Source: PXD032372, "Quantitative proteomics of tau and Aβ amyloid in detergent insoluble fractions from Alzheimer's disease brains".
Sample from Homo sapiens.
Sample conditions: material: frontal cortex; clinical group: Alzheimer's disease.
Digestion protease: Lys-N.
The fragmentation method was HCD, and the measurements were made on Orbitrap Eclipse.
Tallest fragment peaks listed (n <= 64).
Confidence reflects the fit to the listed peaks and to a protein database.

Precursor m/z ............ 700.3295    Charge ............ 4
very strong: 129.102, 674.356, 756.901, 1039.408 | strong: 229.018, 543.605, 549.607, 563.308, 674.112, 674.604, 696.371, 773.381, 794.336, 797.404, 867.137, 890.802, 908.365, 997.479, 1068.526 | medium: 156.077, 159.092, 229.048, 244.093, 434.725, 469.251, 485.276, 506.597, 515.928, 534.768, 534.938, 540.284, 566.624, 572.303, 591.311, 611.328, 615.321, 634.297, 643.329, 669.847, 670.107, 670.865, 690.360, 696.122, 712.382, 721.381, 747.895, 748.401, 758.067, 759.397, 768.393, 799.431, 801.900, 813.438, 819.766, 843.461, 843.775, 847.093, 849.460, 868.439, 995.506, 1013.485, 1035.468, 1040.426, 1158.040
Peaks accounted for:
- y5, 634.30
- y6 +C(cam), 794.34
- y7 +N, 908.37
- y8 +M, 1039.41
- y16++, 1035.47
- b4, 485.28
- b12++, 773.38
- b12+++, 515.93
- b13+++ +T, 549.61
Suggested sequence: KLQDPFSLYRC(cam)HTIMNC(cam)TRTC(cam)P
Confidence in the match: 90%
Mass error: -1.1 ppm
Bonds covered: 8 of 21
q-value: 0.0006
From protein: Succinate dehydrogenase [ubiquinone] iron-sulfur subunit, mitochondrial (SDHB, P21912)
Taxon: Homo sapiens
Precursor neutral mass: 2797.289 Da